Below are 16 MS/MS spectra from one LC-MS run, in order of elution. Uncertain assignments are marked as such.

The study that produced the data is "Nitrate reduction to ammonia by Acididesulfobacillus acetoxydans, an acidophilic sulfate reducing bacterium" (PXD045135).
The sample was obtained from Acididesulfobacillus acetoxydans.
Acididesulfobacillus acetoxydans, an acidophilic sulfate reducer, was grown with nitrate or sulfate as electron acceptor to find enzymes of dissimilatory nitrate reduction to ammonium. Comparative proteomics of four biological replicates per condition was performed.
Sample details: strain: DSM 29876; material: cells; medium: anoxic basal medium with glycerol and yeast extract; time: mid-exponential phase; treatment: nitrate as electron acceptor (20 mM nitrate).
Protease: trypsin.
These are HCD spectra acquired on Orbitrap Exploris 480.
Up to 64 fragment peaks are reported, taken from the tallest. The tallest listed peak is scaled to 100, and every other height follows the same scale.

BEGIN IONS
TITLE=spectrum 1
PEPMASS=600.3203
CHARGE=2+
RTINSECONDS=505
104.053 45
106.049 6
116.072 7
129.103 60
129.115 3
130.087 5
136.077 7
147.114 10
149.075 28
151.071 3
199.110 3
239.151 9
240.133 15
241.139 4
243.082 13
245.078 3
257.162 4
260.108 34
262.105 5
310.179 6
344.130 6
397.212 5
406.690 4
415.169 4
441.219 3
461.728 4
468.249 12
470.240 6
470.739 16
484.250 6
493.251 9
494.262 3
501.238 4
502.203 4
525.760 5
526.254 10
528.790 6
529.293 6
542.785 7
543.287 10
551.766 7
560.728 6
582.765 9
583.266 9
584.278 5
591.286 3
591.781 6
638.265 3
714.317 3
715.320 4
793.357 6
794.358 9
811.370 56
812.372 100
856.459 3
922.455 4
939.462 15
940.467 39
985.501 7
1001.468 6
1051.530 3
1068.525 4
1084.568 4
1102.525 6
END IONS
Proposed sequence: LAEREEKEVP
Estimated probability: 0.90
Fragment ions: {"116.072": "y1", "129.115": "imm(R)", "484.250": "b8-H2O^2", "493.251": "b8^2", "542.785": "b9^2", "856.459": "b7", "985.501": "b8", "1068.525": "y9-H2O", "1084.568": "b9"}
Likely co-fragmented peptide: MQKPMDASYK [z=2] - y1 147.114, b2 260.108, y2 310.179, y3 397.212, y4 468.249, y6 714.317, y7 811.370, y8 939.462

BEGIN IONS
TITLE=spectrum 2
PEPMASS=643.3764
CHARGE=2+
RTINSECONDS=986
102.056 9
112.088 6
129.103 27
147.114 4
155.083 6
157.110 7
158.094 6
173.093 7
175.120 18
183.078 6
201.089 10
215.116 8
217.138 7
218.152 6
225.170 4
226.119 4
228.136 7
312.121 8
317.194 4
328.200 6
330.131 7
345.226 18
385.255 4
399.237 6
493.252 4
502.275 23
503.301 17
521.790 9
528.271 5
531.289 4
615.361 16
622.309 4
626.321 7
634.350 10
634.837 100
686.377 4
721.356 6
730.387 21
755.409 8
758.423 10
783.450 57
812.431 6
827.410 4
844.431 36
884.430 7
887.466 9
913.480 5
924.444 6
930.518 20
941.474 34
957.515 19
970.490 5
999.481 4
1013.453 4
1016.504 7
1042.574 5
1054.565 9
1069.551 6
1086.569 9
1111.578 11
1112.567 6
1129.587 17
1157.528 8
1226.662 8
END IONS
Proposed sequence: LNKFPLVQNGR
Estimated probability: 0.90
Fragment ions: {"112.088": "imm(R-NH3)", "157.110": "y1-H2O", "158.094": "y1-NH3", "175.120": "y1", "215.116": "y2-NH3", "228.136": "b2", "503.301": "b4", "783.450": "y7", "930.518": "y8"}
Likely co-fragmented peptide: RLEENIGELGR [z=2] - y3 345.226, b3 399.237, y5 531.289, b6 755.409, y7 758.423, b7 812.431, y8 887.466, b8 941.474, y9 1016.504, b10 1111.578, y10 1129.587

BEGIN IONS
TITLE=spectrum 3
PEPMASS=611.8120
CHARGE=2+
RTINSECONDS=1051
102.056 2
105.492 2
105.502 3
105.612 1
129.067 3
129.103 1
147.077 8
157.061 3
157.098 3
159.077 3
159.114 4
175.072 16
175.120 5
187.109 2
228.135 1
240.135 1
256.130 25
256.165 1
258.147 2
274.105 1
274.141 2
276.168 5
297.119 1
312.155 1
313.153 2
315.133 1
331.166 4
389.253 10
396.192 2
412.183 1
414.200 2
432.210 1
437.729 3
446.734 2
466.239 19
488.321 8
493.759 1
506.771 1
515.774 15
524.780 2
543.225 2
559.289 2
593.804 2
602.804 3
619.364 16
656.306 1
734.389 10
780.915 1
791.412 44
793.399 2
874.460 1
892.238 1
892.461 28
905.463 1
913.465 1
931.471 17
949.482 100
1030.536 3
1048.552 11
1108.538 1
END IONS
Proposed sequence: SSVGTGDMVLTR
Estimated probability: 0.99
Fragment ions: {"129.103": "int. VG-CO", "147.077": "a2", "157.061": "b2-H2O", "157.098": "int. VG", "159.077": "int. GT", "159.114": "int. SV-CO", "175.072": "b2", "175.120": "y1", "187.109": "int. SV", "240.135": "int. VGT-H2O", "256.130": "b3-H2O", "258.147": "int. VGT", "274.105": "int. TGD", "274.141": "b3", "276.168": "y2", "313.153": "b4-H2O", "331.166": "b4", "389.253": "y3", "414.200": "b5-H2O", "432.210": "b5", "437.729": "y8-H2O^2", "446.734": "y8^2", "466.239": "y9-H2O^2", "488.321": "y4", "515.774": "y10-H2O^2", "524.780": "y10^2", "559.289": "y11-H2O^2", "602.804": "p-H2O^2", "619.364": "y5", "734.389": "y6", "791.412": "y7", "892.461": "y8", "931.471": "y9-H2O", "949.482": "y9", "1030.536": "y10-H2O", "1048.552": "y10"}

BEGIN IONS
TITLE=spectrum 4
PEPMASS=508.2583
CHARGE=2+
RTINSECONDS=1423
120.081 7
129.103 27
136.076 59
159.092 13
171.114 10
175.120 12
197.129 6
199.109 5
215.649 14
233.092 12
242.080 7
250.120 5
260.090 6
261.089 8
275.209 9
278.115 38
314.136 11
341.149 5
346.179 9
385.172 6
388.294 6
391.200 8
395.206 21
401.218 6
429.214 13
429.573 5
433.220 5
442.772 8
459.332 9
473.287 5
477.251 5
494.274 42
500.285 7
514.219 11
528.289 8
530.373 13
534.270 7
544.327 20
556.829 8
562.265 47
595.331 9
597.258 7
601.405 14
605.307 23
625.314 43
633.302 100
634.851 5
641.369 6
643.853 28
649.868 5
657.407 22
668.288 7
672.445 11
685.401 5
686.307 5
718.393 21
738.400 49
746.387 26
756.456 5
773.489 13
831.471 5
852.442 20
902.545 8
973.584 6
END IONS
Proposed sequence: YNLMVGYR
Estimated probability: 0.99
Fragment ions: {"136.076": "imm(Y)", "175.120": "y1", "250.120": "a2", "261.089": "b2-NH3", "278.115": "b2", "391.200": "b3", "395.206": "y3", "477.251": "y4-NH3", "494.274": "y4", "625.314": "y5", "738.400": "y6", "852.442": "y7"}
Likely co-fragmented peptide: RFEEALPTDAETAAAALKK [z=4] - y2 275.209, y3 388.294, b3 433.220, y4 459.332, b4 562.265, y6 601.405, b5 633.302, y7 672.445, b6 746.387, y8 773.489

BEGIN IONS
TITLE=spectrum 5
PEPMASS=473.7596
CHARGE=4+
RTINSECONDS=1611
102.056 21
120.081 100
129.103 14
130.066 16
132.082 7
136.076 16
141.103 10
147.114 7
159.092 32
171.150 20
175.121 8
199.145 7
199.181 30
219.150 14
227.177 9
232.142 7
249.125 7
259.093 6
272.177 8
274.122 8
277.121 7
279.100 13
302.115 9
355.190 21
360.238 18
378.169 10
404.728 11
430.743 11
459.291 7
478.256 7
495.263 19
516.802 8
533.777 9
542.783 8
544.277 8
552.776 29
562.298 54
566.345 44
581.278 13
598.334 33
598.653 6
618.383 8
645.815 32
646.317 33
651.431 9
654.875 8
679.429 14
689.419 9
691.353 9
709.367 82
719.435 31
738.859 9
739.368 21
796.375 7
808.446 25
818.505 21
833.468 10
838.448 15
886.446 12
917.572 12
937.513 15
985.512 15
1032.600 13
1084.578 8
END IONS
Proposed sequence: VVRPNIEEFVFSDGRK
Estimated probability: 0.99
Fragment ions: {"102.056": "imm(E)", "120.081": "imm(F)", "129.103": "y1-H2O", "147.114": "y1", "159.092": "y4^3", "171.150": "a2", "199.145": "b2", "249.125": "int. EF-CO", "259.093": "int. EE", "277.121": "int. EF", "355.190": "y6^2", "360.238": "y3", "404.728": "y7^2", "478.256": "y8^2", "533.777": "y9-H2O^2", "542.783": "y9^2", "562.298": "y5", "566.345": "b5", "651.431": "a6", "679.429": "b6", "691.353": "y6-H2O", "709.367": "y6", "808.446": "y7", "838.448": "y14-H2O^2", "937.513": "b8", "1084.578": "b9"}
Likely co-fragmented peptide: LLYDVVTTLKEK [z=3] - b2 227.177, y5 618.383, y6 719.435, y7 818.505, y8 917.572, y9 1032.600

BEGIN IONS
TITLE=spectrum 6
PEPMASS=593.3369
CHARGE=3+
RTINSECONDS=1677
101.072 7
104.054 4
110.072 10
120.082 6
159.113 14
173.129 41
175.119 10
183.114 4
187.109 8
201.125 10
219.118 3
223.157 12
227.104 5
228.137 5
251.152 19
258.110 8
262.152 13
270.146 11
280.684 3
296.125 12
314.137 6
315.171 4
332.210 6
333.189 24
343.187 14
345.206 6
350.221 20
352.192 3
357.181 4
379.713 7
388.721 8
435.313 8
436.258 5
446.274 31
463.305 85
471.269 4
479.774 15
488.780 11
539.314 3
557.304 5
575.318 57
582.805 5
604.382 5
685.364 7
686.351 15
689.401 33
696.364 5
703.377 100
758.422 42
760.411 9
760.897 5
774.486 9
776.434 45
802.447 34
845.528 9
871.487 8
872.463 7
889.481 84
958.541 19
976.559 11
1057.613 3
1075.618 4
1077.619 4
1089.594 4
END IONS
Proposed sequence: HIVIPESISVQELASR
Estimated probability: 0.99
Fragment ions: {"101.072": "imm(Q)", "110.072": "imm(H)", "159.113": "int. SV-CO", "175.119": "y1", "187.109": "int. SV", "223.157": "a2", "227.104": "int. PE", "228.137": "int. VQ", "251.152": "b2", "258.110": "int. QE", "262.152": "y2", "280.684": "b5^2", "296.125": "int. PES-H2O", "314.137": "int. PES", "332.210": "b3-H2O", "333.189": "y3", "343.187": "y6-H2O^2", "345.206": "b6^2", "350.221": "b3", "352.192": "y6^2", "357.181": "int. VQE", "379.713": "b7-H2O^2", "388.721": "b7^2", "435.313": "a4", "436.258": "b8-H2O^2", "446.274": "y4", "463.305": "b4", "479.774": "b9-H2O^2", "488.780": "b9^2", "557.304": "y5-H2O", "575.318": "y5", "685.364": "y6-H2O", "686.351": "y6-NH3", "689.401": "b6", "703.377": "y6", "758.422": "b7-H2O", "776.434": "b7", "802.447": "y7", "889.481": "y8", "958.541": "b9-H2O", "976.559": "b9", "1057.613": "b10-H2O", "1075.618": "b10", "1089.594": "y10"}
Likely co-fragmented peptide: SLGSANPHNMVNATMAGLTSLKR [z=4] - b2 201.125, y5 604.382, y7 774.486, y8 845.528, y10 1077.619

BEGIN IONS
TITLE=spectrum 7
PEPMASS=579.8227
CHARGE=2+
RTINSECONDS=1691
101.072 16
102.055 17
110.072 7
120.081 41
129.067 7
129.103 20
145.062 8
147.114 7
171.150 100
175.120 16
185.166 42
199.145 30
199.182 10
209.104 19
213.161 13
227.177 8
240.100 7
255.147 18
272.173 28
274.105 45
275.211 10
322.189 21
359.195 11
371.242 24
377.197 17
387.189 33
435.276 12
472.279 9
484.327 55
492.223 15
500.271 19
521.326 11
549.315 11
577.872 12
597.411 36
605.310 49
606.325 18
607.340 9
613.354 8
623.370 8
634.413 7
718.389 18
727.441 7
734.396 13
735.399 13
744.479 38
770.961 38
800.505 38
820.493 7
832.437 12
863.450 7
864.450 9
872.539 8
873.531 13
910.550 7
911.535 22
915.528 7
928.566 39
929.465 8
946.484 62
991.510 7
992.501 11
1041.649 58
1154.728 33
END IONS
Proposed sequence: LVNNILDMAR
Estimated probability: 0.99
Fragment ions: {"175.120": "y1", "185.166": "a2", "213.161": "b2", "377.197": "y3", "492.223": "y4", "605.310": "y5", "718.389": "y6", "832.437": "y7", "929.465": "y8-NH3", "946.484": "y8"}
Likely co-fragmented peptide: AHLLNGQEQFLLVPR [z=3] - b2 209.104, y2 272.173, b3 322.189, y3 371.242, b4 435.276, y4 484.327, b5 549.315, y5 597.411, b7 734.396, y6 744.479, y7 872.539

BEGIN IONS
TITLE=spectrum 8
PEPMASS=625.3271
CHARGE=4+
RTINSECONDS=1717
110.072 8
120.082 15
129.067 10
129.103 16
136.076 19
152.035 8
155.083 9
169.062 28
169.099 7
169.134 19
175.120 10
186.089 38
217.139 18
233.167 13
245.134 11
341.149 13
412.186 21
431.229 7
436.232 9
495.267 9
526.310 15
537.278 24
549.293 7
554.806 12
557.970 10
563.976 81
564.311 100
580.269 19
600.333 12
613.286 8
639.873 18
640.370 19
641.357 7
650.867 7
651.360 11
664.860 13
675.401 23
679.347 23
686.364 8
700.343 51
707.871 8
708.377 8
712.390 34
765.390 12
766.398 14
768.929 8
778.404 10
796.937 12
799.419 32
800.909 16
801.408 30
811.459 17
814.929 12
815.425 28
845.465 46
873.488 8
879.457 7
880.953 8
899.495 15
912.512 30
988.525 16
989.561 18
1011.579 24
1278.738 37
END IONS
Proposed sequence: KGIKFQNGDPLTADDVVYTFNR
Estimated probability: 0.90
Fragment ions: {"120.082": "imm(F)", "136.076": "imm(Y)", "169.099": "b2-NH3", "175.120": "y1", "436.232": "y3", "537.278": "y4", "641.357": "b12-H2O^2", "700.343": "y5", "799.419": "y6", "800.909": "b15^2", "801.408": "b15^2 iso1", "873.488": "b8", "988.525": "b9"}

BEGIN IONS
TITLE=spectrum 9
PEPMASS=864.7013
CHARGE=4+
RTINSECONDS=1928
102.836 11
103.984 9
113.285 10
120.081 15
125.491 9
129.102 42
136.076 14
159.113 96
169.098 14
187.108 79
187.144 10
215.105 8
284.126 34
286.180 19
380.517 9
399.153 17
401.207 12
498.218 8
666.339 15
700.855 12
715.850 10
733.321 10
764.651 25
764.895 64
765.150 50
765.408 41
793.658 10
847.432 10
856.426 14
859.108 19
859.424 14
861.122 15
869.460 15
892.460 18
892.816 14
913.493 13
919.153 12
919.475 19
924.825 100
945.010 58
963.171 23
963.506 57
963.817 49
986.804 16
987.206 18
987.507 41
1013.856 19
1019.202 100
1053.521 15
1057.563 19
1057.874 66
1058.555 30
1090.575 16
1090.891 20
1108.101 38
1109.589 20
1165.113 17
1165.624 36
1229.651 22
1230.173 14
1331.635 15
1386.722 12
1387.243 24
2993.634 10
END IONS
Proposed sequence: SVVDPADPAFQNPTKPVGPFFTREQAEELIR
Estimated probability: 0.90
Fragment ions: {"120.081": "imm(F)", "159.113": "a2", "169.098": "b2-H2O", "187.108": "b2", "284.126": "int. DPA", "286.180": "b3", "399.153": "int. DPAD", "401.207": "b4", "892.460": "y23^3", "924.825": "y24^3", "945.010": "y16^2", "963.171": "y25^3", "963.506": "y25^3 iso1", "987.507": "y8", "1019.202": "y27^3", "1090.575": "y29^3", "1108.101": "y19^2", "1165.113": "y20^2", "1165.624": "y20^2 iso1", "1386.722": "y24^2"}

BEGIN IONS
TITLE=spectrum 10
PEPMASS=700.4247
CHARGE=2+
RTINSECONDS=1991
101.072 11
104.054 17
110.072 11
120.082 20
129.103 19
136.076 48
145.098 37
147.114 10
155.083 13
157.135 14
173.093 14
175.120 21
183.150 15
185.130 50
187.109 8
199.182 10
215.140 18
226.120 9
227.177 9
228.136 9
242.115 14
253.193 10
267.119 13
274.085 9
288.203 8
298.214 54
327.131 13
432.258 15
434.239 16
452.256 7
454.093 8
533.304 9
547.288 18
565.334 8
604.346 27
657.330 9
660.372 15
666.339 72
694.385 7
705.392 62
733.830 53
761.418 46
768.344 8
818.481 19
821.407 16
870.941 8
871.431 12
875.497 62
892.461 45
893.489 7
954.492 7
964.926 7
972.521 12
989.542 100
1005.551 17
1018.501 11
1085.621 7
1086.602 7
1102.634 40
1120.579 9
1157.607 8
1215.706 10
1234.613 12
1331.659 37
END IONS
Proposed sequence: LALLNGLTAVTASR
Estimated probability: 0.99
Fragment ions: {"157.135": "a2", "175.120": "y1", "185.130": "b2", "298.214": "b3", "434.239": "y4", "533.304": "y5", "565.334": "b6-NH3", "604.346": "y6", "705.392": "y7", "818.481": "y8", "875.497": "y9", "972.521": "y10-NH3", "989.542": "y10", "1102.634": "y11", "1215.706": "y12"}

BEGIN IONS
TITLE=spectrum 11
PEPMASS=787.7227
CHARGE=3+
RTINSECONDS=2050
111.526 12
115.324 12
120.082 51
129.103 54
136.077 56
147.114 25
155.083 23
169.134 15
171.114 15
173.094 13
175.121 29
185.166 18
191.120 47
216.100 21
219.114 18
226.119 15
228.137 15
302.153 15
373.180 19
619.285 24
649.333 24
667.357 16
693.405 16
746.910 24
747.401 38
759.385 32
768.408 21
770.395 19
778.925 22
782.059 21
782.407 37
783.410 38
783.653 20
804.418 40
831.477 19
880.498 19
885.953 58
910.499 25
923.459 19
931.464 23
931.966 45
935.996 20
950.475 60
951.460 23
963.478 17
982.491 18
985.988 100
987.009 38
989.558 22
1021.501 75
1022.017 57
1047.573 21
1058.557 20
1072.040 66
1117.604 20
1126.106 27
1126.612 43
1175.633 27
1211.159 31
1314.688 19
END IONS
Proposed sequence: AFTAAEYDYFARLENVPVER
Estimated probability: 0.90
Fragment ions: {"120.082": "imm(F)", "136.077": "imm(Y)", "175.121": "y1", "191.120": "a2", "219.114": "b2", "302.153": "b3-H2O", "746.910": "y12^2", "782.059": "p-NH3^3", "804.418": "y13^2", "885.953": "y14^2", "931.464": "b16^2", "931.966": "b16^2 iso1", "950.475": "y15^2", "985.988": "y16^2", "1021.501": "y17^2", "1072.040": "y18^2"}

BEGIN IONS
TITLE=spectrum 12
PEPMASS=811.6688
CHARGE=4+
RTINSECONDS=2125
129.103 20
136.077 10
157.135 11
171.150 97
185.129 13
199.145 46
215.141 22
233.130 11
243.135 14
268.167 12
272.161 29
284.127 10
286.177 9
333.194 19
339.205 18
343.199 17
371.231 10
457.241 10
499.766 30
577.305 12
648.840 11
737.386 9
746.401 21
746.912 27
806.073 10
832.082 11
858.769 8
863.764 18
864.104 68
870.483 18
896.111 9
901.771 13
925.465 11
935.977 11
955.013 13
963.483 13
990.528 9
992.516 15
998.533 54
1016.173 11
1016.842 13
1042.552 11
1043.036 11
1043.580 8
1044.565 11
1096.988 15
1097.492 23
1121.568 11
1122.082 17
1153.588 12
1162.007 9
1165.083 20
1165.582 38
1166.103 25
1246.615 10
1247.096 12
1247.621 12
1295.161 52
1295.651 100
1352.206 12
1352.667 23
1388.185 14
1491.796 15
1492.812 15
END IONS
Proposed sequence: VVSALANPYSSADFSKDPVGTGPFKFVEWK
Estimated probability: 0.90
Fragment ions: {"129.103": "y1-H2O", "136.077": "imm(Y)", "171.150": "a2", "199.145": "b2", "268.167": "b3-H2O", "272.161": "int. SAL", "286.177": "b3", "333.194": "y2", "339.205": "b4-H2O", "343.199": "int. SALA", "371.231": "int. VSAL", "746.401": "y13^2", "863.764": "y23^3", "901.771": "y24^3", "1121.568": "y20^2", "1165.083": "y21^2", "1165.582": "y21^2 iso1", "1246.615": "y22^2", "1491.796": "y13", "1492.812": "y13 iso1"}

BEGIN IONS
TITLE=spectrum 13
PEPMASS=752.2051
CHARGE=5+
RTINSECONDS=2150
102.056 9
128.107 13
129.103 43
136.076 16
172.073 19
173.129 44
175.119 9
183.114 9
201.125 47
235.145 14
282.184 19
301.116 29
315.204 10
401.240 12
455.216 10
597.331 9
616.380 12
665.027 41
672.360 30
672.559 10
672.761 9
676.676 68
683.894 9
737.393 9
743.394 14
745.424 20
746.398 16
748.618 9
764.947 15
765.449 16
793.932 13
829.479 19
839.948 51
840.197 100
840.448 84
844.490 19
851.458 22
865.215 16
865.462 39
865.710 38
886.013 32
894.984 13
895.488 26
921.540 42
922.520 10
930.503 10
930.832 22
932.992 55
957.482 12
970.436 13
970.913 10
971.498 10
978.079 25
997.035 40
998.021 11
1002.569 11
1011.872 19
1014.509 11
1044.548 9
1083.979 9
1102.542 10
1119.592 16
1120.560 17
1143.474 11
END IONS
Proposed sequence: VTVTPEVELGAYKGLQVEKEAAVVDESAVEAELKR
Estimated probability: 0.90
Fragment ions: {"102.056": "imm(E)", "136.076": "imm(Y)", "173.129": "a2", "175.119": "y1", "183.114": "b2-H2O", "201.125": "b2", "282.184": "b3-H2O", "401.240": "b4", "616.380": "y5", "745.424": "y6", "793.932": "y15^2", "844.490": "y7", "930.503": "y26^3", "930.832": "y26^3 iso1", "1002.569": "y9", "1119.592": "y31^3"}

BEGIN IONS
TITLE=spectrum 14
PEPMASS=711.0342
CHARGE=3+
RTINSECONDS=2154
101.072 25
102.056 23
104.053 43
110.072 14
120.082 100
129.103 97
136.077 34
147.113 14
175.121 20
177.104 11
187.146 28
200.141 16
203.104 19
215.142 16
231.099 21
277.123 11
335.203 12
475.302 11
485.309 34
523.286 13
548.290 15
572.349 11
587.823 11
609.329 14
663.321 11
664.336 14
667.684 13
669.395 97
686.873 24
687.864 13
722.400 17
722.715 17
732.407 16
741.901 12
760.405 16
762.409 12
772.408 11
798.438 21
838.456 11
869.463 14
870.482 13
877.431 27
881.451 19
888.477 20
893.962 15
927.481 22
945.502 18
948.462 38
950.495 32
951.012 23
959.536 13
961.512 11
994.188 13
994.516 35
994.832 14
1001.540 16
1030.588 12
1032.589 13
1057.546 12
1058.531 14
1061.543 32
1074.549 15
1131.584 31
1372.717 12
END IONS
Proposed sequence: QVLQALSEMGFEEPSPIQK
Estimated probability: 0.99
Fragment ions: {"101.072": "a1", "102.056": "imm(E)", "104.053": "imm(M)", "120.082": "imm(F)", "129.103": "y1-H2O", "147.113": "y1", "200.141": "a2", "335.203": "y6^2", "485.309": "y4", "523.286": "b5-NH3", "669.395": "y6", "798.438": "y7", "927.481": "y8", "1057.546": "b10", "1074.549": "y9"}

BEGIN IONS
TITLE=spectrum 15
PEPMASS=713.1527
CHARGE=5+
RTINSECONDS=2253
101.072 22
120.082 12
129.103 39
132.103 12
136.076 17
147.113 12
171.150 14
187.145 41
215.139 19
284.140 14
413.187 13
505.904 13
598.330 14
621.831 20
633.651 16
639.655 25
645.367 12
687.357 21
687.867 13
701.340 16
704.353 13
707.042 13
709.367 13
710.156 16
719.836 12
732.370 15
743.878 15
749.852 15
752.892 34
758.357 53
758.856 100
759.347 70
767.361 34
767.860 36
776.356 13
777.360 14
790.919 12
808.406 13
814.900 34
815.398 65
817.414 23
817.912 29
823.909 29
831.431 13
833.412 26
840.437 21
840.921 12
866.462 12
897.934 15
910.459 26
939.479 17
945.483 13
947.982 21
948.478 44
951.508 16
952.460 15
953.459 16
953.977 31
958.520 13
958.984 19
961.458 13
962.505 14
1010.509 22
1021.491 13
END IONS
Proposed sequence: [Gln->pyro-Glu]-QTAAYGHFGRTDLDLPWEM[Oxidation]TDKAEALKEQAGL
Estimated probability: 0.90
Fragment ions: {"101.072": "imm(Q)", "120.082": "imm(F)", "132.103": "y1", "136.076": "imm(Y)", "413.187": "int. PWE", "645.367": "y6", "701.340": "b13^2", "749.852": "b14-H2O^2", "758.856": "b14^2", "815.398": "b15^2", "958.520": "y9", "1021.491": "b18^2"}

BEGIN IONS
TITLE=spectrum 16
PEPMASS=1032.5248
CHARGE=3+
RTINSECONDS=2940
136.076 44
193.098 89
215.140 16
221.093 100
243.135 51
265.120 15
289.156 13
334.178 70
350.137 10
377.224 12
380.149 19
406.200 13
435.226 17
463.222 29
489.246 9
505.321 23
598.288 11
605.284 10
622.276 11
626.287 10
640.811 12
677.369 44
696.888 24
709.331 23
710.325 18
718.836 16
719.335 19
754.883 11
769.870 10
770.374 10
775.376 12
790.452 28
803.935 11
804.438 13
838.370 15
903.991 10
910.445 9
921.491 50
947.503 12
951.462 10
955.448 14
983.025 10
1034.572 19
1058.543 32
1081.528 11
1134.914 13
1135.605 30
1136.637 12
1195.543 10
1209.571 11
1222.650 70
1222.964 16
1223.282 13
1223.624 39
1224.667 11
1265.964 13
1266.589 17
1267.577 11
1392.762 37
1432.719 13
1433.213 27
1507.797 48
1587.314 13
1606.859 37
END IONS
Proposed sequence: GILYAPDYVINAGGVINVADELEGYNAER
Estimated probability: 0.60
Also possible: other [0.40]
Fragment ions: {"136.076": "imm(Y)", "489.246": "y4", "709.331": "y6", "838.370": "y7", "951.462": "y8", "1195.543": "y10"}
Likely co-fragmented peptide: GYLEYTDLPLVSHDFNGNQASSIVDGLSTIMLGDKMVK [z=4] - b2 221.093, b3 334.178, y3 377.224, b4 463.222, y4 505.321, b5 626.287, y6 677.369, y7 790.452, y8 921.491, b8 955.448, y13 1392.762, y14 1507.797, y15 1606.859